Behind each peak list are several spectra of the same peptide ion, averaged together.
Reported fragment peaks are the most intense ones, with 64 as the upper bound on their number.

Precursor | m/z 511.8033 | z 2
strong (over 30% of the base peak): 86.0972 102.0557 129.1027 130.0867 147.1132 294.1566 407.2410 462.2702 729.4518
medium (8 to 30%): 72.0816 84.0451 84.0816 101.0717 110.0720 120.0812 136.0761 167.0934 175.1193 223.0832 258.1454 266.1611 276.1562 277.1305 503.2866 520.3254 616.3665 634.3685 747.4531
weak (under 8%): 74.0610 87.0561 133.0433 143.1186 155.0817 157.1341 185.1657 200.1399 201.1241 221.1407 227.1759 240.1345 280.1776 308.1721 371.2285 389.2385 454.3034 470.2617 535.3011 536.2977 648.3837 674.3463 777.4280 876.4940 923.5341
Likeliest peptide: VH[Carbamidomethyl]IINLEK [99%]
PTMs: carbamidomethylation on H2 | Elemental formula: C46H79N13O13 | Theoretical neutral mass: 1021.5920 Da | Matched intensity: 80% | Backbone bonds with an ion: 7 of 7 | Protein: Small ribosomal subunit protein uS2 (rpsB, P0A7V0) | Residues: 38-45 | Protein's organism: Escherichia coli
Ion assignments:
ion	m/z
y1	147.1132
y2	276.1562
y3	389.2385
y4	503.2866
y5	616.3665
y6	729.4518
y7	923.5341
y7^2	462.2702
b2	294.1566
b3	407.2410
b4	520.3254
b5	634.3685
b6	747.4531
b7	876.4940
y1-H2O	129.1027
y1-NH3	130.0867
y2-H2O	258.1454
y3-H2O	371.2285
a2	266.1611
int(II)	227.1759
int(H[Carbamidomethyl]I-CO)	280.1776
int(H[Carbamidomethyl]I)	308.1721
int(IINL)	454.3034
int(INLE)	470.2617
int(H[Carbamidomethyl]IIN)	535.3011
imm(V)	72.0816
imm(E-H2O)	84.0451
imm(K-NH3)	84.0816
imm(L/I)	86.0972
imm(N)	87.0561
imm(E)	102.0557
imm(H)	110.0720
int(H[Carbamidomethyl]IIN) M+1	536.2977

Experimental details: The sample originates from Escherichia coli. Method used for fragmentation: HCD.